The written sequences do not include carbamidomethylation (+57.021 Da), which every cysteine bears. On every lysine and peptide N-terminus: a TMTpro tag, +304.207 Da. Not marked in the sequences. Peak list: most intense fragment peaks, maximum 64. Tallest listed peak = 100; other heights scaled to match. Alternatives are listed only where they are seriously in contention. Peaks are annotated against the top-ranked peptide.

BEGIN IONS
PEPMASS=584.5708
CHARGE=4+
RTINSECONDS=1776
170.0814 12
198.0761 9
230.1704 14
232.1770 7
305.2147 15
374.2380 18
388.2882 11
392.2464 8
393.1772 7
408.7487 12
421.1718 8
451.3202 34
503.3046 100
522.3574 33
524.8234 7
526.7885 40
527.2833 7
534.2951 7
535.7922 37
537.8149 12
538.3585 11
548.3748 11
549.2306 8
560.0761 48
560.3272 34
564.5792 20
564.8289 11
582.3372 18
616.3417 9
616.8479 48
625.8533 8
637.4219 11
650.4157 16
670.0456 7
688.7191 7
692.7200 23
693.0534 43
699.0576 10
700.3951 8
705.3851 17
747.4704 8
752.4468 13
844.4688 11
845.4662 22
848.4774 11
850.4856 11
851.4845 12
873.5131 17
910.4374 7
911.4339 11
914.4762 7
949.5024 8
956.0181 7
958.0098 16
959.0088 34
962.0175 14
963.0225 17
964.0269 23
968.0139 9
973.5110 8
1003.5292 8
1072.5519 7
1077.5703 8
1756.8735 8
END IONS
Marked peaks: 503.3046 -> y6^2+; 560.0761 -> precursor-H3PO4^4+; 616.8479 -> b6-H3PO4^2+; 560.3272 -> precursor-H3PO4^4+ isotope; 451.3202 -> y1; 582.3372 -> b5^2+; 305.2147 -> whole tag; 752.4468 -> y4; 537.8149 -> y7-H3PO4^2+; 637.4219 -> y3; 616.3417 -> b3; 392.2464 -> b1; 524.8234 -> b4^2+
Best hit: SSHKDS(ph)PRDVSK [secure]
PTMs: phosphorylation on S6
Molecular formula: C78[13C]21H167N22[15N]6O33P
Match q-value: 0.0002
Species: Homo sapiens
Observed mass: 2334.254 Da
Order not fixed by the main ion series: S2-H3, P7-R8, V10-S11

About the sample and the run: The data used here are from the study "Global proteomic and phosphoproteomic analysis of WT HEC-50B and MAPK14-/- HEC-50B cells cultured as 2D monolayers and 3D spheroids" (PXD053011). Species: Homo sapiens. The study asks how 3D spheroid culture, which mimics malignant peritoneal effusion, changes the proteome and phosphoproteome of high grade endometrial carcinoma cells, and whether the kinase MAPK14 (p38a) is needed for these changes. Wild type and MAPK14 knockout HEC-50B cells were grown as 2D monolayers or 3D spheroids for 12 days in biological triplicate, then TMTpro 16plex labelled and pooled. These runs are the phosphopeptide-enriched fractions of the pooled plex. Experimental condition: strain: HEC-50B; material: cells; time: 12 days culture; extract: phosphopeptides (Fe-NTA enrichment); mixed conditions: wild type and MAPK14 knockout, 2D monolayer and 3D spheroid; fraction: 3. Enzyme: trypsin. Spectra were recorded on Orbitrap Exploris 480 using HCD fragmentation.